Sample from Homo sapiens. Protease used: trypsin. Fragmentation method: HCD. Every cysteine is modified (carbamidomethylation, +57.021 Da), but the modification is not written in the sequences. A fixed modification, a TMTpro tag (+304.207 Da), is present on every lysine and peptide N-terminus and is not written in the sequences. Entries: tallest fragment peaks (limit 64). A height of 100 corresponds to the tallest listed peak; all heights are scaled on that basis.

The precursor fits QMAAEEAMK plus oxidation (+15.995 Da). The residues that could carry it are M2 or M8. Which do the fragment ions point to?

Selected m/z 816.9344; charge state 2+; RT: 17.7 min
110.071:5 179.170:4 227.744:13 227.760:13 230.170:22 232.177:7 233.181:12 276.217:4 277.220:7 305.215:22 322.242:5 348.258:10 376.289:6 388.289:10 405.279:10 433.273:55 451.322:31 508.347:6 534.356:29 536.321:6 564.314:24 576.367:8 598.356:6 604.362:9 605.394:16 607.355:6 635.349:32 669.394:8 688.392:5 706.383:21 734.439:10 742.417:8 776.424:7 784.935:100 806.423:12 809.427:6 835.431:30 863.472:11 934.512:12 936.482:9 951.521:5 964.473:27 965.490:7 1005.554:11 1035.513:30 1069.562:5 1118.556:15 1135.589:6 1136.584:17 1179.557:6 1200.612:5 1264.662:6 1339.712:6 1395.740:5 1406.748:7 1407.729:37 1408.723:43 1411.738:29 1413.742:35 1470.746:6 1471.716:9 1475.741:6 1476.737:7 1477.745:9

The assignment to M8 agrees with b3 at 635.349, b5 at 835.431 and b7 at 1035.513, while the assignment to M2 does not. The site is M8, and the peptide is written QMAAEEAM[Oxidation]K.

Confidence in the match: high
Matched peaks: 305.22 = cleaved tag | 405.28 = a1 | 433.27 = b1 | 451.32 = y1 | 534.36 = y2-CH4SO | 536.32 = a2 | 564.31 = b2 | 598.36 = y2 | 605.39 = y3-CH4SO | 607.36 = a3 | 635.35 = b3 | 669.39 = y3 | 706.38 = b4 | 734.44 = y4-CH4SO | 784.94 = precursor-CH4SO^2+ | 835.43 = b5 | 934.51 = y6-CH4SO | 936.48 = a6 | 964.47 = b6 | 1005.55 = y7-CH4SO | 1035.51 = b7 | 1069.56 = y7 | 1118.56 = b8-CH4SO